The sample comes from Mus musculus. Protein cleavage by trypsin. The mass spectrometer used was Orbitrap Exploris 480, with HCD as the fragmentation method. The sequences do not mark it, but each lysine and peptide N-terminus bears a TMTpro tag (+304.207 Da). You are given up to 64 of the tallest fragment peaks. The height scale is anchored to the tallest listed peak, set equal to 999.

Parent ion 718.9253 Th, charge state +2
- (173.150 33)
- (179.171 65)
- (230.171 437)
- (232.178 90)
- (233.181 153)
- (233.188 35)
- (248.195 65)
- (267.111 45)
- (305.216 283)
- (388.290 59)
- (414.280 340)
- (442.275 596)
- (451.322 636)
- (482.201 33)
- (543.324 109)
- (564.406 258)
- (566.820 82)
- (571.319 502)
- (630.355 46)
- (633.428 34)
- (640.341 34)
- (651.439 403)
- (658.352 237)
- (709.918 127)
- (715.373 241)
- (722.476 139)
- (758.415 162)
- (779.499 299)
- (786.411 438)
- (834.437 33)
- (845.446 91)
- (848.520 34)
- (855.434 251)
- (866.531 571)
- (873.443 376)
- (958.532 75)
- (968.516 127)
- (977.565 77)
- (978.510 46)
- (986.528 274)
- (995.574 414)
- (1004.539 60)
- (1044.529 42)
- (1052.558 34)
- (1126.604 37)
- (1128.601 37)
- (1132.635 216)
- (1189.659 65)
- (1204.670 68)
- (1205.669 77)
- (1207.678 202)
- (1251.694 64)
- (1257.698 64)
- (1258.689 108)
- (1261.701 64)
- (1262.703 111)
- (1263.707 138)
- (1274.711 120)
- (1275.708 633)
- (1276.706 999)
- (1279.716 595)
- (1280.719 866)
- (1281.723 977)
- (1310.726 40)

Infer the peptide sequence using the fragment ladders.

Precursor: m/z 718.9253; charge: 2+; neutral mass: 1435.836 Da.

y series, read from the C-terminus, starting from water plus a proton (19.018):
y1 451.322: +432.304 = K(+304.21)
y2 564.406: +113.084 = L/I
y3 651.439: +87.033 = S
y4 722.476: +71.037 = A
y5 779.499: +57.023 = G
y6 866.531: +87.032 = S
y7 995.574: +129.043 = E
Remaining mass between the last y ion and MH+: 441.27 = H with the terminal +304.21

Starting from a proton (1.007), the b series reads from the N-terminus:
b1 442.275: +441.268 = H with the terminal +304.21
b2 571.319: +129.044 = E
b3 658.352: +87.033 = S
b4 715.373: +57.021 = G
b5 786.411: +71.038 = A
b6 873.443: +87.032 = S
b7 986.528: +113.085 = L/I
Last b ion to whole peptide (MH+, less water): 432.30 = K(+304.21)

matched_peptide = HESGASIK; calculated_mass = 1435.828 Da. The masses do not tell L from I, so that choice is not read from the ladders.

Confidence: high
Ions assigned: 305.216 -> tag ion, 414.280 -> a1, 442.275 -> b1, 451.322 -> y1, 543.324 -> a2, 564.406 -> y2, 571.319 -> b2, 630.355 -> a3, 633.428 -> y3-18, 640.341 -> b3-18, 651.439 -> y3, 658.352 -> b3, 709.918 -> precursor-18^2+, 715.373 -> b4, 722.476 -> y4, 758.415 -> a5, 779.499 -> y5, 786.411 -> b5, 845.446 -> a6, 848.520 -> y6-18, 855.434 -> b6-18, 866.531 -> y6, 873.443 -> b6, 958.532 -> a7, 968.516 -> b7-18, 977.565 -> y7-18, 986.528 -> b7, 995.574 -> y7